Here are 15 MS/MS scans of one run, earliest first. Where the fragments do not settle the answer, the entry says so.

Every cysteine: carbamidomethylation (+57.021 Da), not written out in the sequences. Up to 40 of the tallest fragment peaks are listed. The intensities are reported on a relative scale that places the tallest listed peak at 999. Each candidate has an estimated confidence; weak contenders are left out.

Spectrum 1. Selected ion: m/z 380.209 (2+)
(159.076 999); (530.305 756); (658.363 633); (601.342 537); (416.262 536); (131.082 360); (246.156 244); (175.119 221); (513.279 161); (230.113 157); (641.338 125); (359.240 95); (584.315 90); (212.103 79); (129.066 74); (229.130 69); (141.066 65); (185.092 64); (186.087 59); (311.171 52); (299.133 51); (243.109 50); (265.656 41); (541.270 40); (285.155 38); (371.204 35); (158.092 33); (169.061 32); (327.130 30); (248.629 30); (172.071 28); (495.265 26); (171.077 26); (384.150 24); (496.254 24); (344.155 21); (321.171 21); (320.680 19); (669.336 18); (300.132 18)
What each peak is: [(175.12, "y1+"), (246.16, "y2+"), (359.24, "y3+"), (416.26, "y4+"), (530.31, "y5+"), (265.66, "y5++"), (601.34, "y6+"), (658.36, "y7+"), (159.08, "b2+"), (230.11, "b3+"), (344.16, "b4+"), (158.09, "y1-NH3+"), (229.13, "y2-NH3+"), (513.28, "y5-NH3+"), (584.32, "y6-NH3+"), (641.34, "y7-NH3+"), (321.17, "y7-NH3++"), (141.07, "b2-H2O+"), (212.10, "b3-H2O+"), (327.13, "b4-NH3+"), (384.15, "b5-NH3+"), (496.25, "b6-H2O+"), (131.08, "a2+"), (371.20, "parent-H2O++"), (129.07, "int GA"), (172.07, "int NG"), (186.09, "int AN"), (243.11, "int GAN"), (285.16, "int NGI"), (300.13, "int GANG")]
First choice: TGANGIAR (very strong, 99%)
Theoretical neutral mass: 758.4035 Da
Bonds covered: 7 of 7

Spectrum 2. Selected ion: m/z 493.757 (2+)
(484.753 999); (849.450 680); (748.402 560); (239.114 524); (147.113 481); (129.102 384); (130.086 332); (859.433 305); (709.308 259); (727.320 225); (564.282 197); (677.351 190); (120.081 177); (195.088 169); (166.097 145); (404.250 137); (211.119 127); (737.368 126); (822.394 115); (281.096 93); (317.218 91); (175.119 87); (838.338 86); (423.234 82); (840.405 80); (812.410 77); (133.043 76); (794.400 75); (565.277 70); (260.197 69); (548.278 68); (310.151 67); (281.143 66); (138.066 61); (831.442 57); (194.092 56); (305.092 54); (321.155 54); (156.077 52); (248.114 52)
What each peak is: [(147.11, "y1+"), (260.20, "y2+"), (317.22, "y3+"), (404.25, "y4+"), (564.28, "y5+"), (748.40, "y7+"), (849.45, "y8+"), (239.11, "b2+"), (310.15, "b3+"), (423.23, "b4+"), (727.32, "b7+"), (840.41, "b8+"), (129.10, "y1-H2O+"), (130.09, "y1-NH3+"), (831.44, "y8-H2O+"), (709.31, "b7-H2O+"), (822.39, "b8-H2O+"), (211.12, "a2+"), (812.41, "a8+"), (484.75, "parent-H2O++"), (305.09, "int CSG"), (133.04, "C(cam) immonium")]
First choice: HTAICSGIK (very strong, 99%)
Theoretical neutral mass: 985.5015 Da
Bonds covered: 8 of 8

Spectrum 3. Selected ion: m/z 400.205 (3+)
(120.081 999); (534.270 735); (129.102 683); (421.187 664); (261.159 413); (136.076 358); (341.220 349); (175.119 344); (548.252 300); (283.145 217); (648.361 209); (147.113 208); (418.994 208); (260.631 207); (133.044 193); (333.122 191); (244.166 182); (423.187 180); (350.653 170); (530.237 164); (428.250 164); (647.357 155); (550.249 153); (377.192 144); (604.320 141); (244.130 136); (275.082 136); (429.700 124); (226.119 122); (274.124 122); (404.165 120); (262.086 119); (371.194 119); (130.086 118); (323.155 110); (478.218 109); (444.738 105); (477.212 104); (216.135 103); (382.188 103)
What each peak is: [(147.11, "y1+"), (244.17, "y2+"), (341.22, "y3+"), (428.25, "y4+"), (444.74, "y8++"), (429.70, "b7++"), (478.22, "b8++"), (129.10, "y1-H2O+"), (130.09, "y1-NH3+"), (647.36, "y6-NH3+"), (283.15, "a2+"), (120.08, "F immonium"), (136.08, "Y immonium")]
First choice: FYHSHVSPPK (very strong, 99%)
Theoretical neutral mass: 1197.5931 Da
Bonds covered: 5 of 9

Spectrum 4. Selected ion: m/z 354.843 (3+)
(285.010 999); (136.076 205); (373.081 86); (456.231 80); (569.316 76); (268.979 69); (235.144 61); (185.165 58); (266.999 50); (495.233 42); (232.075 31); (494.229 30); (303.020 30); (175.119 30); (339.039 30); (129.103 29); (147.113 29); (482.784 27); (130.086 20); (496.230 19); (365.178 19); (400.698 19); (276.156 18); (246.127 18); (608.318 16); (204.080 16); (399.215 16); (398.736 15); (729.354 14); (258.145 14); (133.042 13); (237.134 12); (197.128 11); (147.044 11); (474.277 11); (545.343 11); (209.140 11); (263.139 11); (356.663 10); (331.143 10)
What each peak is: [(175.12, "y1+"), (399.22, "y3+"), (456.23, "y4+"), (569.32, "y5+"), (729.35, "y6+"), (365.18, "y6++"), (400.70, "y7++"), (263.14, "b2+"), (276.16, "y5-H2O++"), (356.66, "y6-NH3++"), (235.14, "a2+"), (258.15, "int LGS"), (331.14, "int VAC"), (133.04, "C(cam) immonium"), (136.08, "Y immonium")]
First choice: YVACLGSHR (very strong, 99%)
Theoretical neutral mass: 1061.5076 Da
Bonds covered: 6 of 8

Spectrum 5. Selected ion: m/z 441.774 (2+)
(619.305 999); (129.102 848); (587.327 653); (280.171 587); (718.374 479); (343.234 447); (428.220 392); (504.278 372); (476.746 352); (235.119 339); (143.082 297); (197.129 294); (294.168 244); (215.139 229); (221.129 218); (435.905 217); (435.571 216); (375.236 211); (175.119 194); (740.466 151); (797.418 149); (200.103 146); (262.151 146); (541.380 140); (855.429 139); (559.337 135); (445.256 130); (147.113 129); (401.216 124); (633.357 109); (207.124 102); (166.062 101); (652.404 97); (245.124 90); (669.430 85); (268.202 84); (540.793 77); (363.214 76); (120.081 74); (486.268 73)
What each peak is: [(147.11, "y1+"), (343.23, "y3+"), (669.43, "y6+"), (740.47, "y7+"), (143.08, "b2+"), (129.10, "y1-H2O+"), (652.40, "y6-NH3+")]
First choice: AAAQVVPVK (strong, 90%)
Theoretical neutral mass: 881.5335 Da
Bonds covered: 4 of 8
Apparently also in the isolation window: ELKPHVDELSR (3+, m/z 441.57): y1+ 175.12, y2+ 262.15, y3+ 375.24, y4+ 504.28, y5+ 619.31, y6+ 718.37, y7+ 855.43

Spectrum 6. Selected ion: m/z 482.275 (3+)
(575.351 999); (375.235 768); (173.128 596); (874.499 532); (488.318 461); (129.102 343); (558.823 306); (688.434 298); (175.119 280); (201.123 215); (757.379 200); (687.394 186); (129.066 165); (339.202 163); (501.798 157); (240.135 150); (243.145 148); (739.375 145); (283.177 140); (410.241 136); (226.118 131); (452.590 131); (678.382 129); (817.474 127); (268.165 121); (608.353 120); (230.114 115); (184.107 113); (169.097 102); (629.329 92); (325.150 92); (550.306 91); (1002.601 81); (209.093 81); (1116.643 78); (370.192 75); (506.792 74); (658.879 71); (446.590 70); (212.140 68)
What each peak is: [(175.12, "y1+"), (375.24, "y3+"), (488.32, "y4+"), (575.35, "y5+"), (688.43, "y6+"), (817.47, "y7+"), (874.50, "y8+"), (1002.60, "y9+"), (501.80, "y9++"), (1116.64, "y10+"), (558.82, "y10++"), (608.35, "y11++"), (658.88, "y12++"), (687.39, "y13++"), (129.07, "b2+"), (230.11, "b3+"), (757.38, "b8+"), (550.31, "y10-NH3++"), (678.38, "y13-H2O++"), (739.38, "b8-H2O+"), (370.19, "b8-H2O++"), (173.13, "int TV-CO"), (201.12, "int TV"), (243.15, "int NK")]
First choice: AGTVNKGELSISLR (very strong, 99%)
Theoretical neutral mass: 1443.8045 Da
Bonds covered: 12 of 13

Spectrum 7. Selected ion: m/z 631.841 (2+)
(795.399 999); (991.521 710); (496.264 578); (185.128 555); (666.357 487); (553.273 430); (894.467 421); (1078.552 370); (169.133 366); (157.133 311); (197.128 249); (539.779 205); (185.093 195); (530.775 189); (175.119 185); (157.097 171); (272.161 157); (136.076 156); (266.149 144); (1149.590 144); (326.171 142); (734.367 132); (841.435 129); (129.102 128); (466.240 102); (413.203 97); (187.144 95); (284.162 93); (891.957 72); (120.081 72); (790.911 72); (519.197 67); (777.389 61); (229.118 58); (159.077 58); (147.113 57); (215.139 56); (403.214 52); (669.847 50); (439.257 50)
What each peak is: [(175.12, "y1+"), (466.24, "y3+"), (553.27, "y4+"), (666.36, "y5+"), (795.40, "y6+"), (894.47, "y7+"), (991.52, "y8+"), (496.26, "y8++"), (1078.55, "y9+"), (539.78, "y9++"), (1149.59, "y10+"), (185.13, "b2+"), (272.16, "b3+"), (777.39, "y6-H2O+"), (530.78, "y9-H2O++"), (157.13, "a2+"), (157.10, "int SP-CO"), (159.08, "int AS"), (169.13, "int PV-CO"), (185.09, "int SP"), (197.13, "int PV"), (229.12, "int VE"), (266.15, "int SPV-H2O"), (284.16, "int SPV"), (326.17, "int PVE"), (413.20, "int SPVE"), (439.26, "int PVEL"), (136.08, "Y immonium")]
First choice: LASPVELSYQR (very strong, 99%)
Theoretical neutral mass: 1261.6667 Da
Bonds covered: 9 of 10

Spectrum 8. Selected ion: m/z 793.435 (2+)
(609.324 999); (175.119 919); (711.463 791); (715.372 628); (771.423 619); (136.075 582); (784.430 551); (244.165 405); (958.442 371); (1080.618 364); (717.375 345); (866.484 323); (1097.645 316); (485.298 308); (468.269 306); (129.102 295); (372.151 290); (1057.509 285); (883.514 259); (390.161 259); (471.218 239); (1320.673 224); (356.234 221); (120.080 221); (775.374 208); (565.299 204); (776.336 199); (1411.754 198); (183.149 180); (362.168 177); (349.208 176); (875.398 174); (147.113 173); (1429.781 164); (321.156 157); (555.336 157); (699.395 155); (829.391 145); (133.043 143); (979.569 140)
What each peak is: [(175.12, "y1+"), (485.30, "y4+"), (711.46, "y6+"), (883.51, "y8+"), (1097.65, "y10+"), (699.40, "y13++"), (390.16, "b4+"), (875.40, "b9+"), (1411.75, "b14+"), (468.27, "y4-NH3+"), (866.48, "y8-NH3+"), (979.57, "y9-NH3+"), (1080.62, "y10-NH3+"), (372.15, "b4-H2O+"), (471.22, "b5-H2O+"), (362.17, "a4+"), (784.43, "parent-H2O++")]
First choice: TSNSVTIGDLLPGRR (very strong, 99%)
Theoretical neutral mass: 1584.8584 Da
Bonds covered: 7 of 14
Apparently also in the isolation window: RAEVVCNEVPLTEYPSEGLSK (3+, m/z 793.06): y1+ 147.11, y7+ 717.38, b8+ 958.44, b9+ 1057.51, y12+ 1320.67

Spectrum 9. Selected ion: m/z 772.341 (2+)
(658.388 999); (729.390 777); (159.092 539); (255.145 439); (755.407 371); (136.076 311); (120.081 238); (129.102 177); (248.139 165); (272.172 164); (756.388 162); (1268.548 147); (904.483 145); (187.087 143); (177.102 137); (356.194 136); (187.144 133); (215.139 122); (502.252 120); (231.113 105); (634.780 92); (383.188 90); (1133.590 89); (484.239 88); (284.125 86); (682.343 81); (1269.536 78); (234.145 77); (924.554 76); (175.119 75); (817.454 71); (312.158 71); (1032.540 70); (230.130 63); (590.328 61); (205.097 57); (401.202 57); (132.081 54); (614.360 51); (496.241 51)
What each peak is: [(234.15, "y2+"), (496.24, "y4+"), (682.34, "y6+"), (1268.55, "y11+"), (634.78, "y11++"), (129.10, "y1-H2O+"), (248.14, "a2+"), (120.08, "F immonium")]
First choice: QFPDDCVSVFDSK (strong, 90%)
Theoretical neutral mass: 1542.6661 Da
Bonds covered: 4 of 12

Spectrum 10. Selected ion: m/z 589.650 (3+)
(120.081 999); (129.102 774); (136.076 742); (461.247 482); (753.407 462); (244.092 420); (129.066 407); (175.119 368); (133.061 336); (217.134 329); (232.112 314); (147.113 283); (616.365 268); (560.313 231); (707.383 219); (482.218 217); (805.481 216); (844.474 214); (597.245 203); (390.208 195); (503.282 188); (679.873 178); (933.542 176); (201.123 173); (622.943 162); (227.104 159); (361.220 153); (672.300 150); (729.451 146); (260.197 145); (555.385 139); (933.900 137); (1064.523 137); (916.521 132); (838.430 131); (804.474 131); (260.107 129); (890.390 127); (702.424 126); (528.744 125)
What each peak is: [(147.11, "y1+"), (260.20, "y2+"), (503.28, "y4+"), (616.37, "y5+"), (729.45, "y6+"), (844.47, "y7+"), (129.10, "y1-H2O+"), (120.08, "F immonium"), (136.08, "Y immonium")]
First choice: FKLEQNYDLIENLK (strong, 90%)
Theoretical neutral mass: 1765.9251 Da
Bonds covered: 6 of 13
Apparently also in the isolation window: KISLLM(+15.99)PEMFVAGSAR (3+, m/z 589.32): y1+ 175.12, y4+ 390.21, y5+ 461.25, b5+ 555.39, y6+ 560.31, b6+ 702.42, y7+ 707.38, y10+ 1064.52

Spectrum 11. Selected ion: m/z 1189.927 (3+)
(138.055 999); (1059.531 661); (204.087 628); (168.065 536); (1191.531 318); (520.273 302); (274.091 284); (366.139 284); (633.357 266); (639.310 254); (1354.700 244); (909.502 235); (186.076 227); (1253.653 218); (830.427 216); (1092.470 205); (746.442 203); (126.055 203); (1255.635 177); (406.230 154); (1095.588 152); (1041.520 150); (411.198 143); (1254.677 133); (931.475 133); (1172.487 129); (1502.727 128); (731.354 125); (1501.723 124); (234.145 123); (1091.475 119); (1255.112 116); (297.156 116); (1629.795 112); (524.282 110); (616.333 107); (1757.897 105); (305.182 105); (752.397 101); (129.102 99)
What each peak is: [(234.15, "y2+"), (305.18, "y3+"), (406.23, "y4+"), (520.27, "y5+"), (633.36, "y6+"), (746.44, "y7+"), (909.50, "y8+"), (1095.59, "y9+"), (1253.65, "y11+"), (1354.70, "y12+"), (1629.80, "y14+"), (616.33, "b6+"), (731.35, "b7+"), (830.43, "b8+"), (931.48, "b9+"), (1059.53, "b10+"), (129.10, "y1-H2O+"), (1041.52, "b10-H2O+"), (297.16, "int QPA"), (411.20, "int PAQN"), (524.28, "int PAQNI"), (639.31, "int PAQNID")]
First choice: SKVEATDVTQPAQNIDIQQM(+15.99)TGTWYLLNTASK (very strong, 99%)
Theoretical neutral mass: 3566.7563 Da
Bonds covered: 16 of 31

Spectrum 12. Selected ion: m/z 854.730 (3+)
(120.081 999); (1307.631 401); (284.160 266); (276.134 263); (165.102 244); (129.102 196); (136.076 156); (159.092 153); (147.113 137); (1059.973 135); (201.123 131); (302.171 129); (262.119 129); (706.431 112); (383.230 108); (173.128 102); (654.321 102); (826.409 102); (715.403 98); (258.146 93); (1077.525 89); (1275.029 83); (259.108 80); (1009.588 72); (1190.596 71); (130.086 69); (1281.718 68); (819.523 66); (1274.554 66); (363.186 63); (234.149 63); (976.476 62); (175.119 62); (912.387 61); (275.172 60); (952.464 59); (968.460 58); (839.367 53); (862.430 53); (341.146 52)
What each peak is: [(147.11, "y1+"), (234.15, "y2+"), (363.19, "y3+"), (715.40, "y7+"), (862.43, "y8+"), (976.48, "y9+"), (1077.53, "y10+"), (1190.60, "y11+"), (129.10, "y1-H2O+"), (130.09, "y1-NH3+"), (120.08, "F immonium")]
First choice: FSM(+15.99)SSEMDLNTLLTNM(+15.99)GPVVESK (weak, 45%); alternatively FSMSSEM(+15.99)DLNTLLTNM(+15.99)GPVVESK (weak, 40%)

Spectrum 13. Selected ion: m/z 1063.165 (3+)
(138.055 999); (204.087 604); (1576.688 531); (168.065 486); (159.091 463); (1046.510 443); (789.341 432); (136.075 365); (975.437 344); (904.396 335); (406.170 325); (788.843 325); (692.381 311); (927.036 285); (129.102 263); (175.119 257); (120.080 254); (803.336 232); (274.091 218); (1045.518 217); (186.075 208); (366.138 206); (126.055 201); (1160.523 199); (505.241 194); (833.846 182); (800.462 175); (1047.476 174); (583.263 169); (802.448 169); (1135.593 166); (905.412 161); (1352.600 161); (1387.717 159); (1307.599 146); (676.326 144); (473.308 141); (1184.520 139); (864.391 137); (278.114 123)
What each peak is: [(175.12, "y1+"), (583.26, "y4+"), (803.34, "y6+"), (904.40, "y7+"), (975.44, "y8+"), (1160.52, "y10+"), (1307.60, "y11+"), (1576.69, "y14+"), (788.84, "y14++"), (278.11, "b2+"), (406.17, "b3+"), (505.24, "b4+"), (120.08, "F immonium"), (136.08, "Y immonium"), (789.34, "y14++ 13C")]
First choice: YNQVVTYQTTVVNTPGDFNAATGYFTCR (strong, 90%)
Theoretical neutral mass: 3186.4717 Da
Bonds covered: 11 of 27

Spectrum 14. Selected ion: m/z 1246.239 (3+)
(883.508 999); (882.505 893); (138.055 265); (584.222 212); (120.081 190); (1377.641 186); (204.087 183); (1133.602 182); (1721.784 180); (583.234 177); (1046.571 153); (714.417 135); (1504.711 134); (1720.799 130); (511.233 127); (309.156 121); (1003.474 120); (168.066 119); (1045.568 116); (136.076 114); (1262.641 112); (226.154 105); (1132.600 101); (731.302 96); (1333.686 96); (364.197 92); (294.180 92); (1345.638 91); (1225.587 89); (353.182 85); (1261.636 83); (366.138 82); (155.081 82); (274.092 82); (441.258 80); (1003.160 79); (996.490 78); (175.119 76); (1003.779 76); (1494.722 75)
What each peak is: [(294.18, "y2+"), (1377.64, "y24++"), (353.18, "b3+"), (583.23, "b5+"), (1345.64, "y24-CH4SO++"), (120.08, "F immonium")]
First choice: (-17.03)-QIQDDFPGVPTHLDSAVECPKGECM(+15.99)ADSVLFFK (weak, 60%)

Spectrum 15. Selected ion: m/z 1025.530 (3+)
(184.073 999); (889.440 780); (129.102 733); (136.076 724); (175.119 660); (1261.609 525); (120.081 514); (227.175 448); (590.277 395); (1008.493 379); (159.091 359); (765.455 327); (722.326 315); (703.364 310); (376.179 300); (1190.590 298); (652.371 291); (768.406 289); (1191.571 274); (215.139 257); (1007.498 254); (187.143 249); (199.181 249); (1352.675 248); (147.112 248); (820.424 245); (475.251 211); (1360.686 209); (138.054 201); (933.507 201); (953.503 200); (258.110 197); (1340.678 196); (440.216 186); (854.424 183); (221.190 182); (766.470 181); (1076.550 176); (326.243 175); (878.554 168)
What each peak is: [(147.11, "y1+"), (376.18, "y3+"), (475.25, "y4+"), (590.28, "y5+"), (703.36, "y6+"), (889.44, "y7+"), (1261.61, "y11+"), (1360.69, "y12+"), (227.18, "b2+"), (326.24, "b3+"), (652.37, "b5+"), (765.46, "b6+"), (129.10, "y1-H2O+"), (1008.49, "y19-H2O++"), (199.18, "a2+"), (440.22, "int YYI"), (136.08, "Y immonium"), (159.09, "W immonium")]
First choice: LLVYYILYGEGTSELVADSVWLDVNDK (strong, 90%)
Theoretical neutral mass: 3073.5536 Da
Bonds covered: 12 of 26

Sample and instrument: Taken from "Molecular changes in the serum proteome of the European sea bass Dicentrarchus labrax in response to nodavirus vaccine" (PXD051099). Source species: Dicentrarchus labrax. Sample conditions: material: blood serum. Proteolysis was carried out with trypsin. Instrument of acquisition: Orbitrap Exploris 480.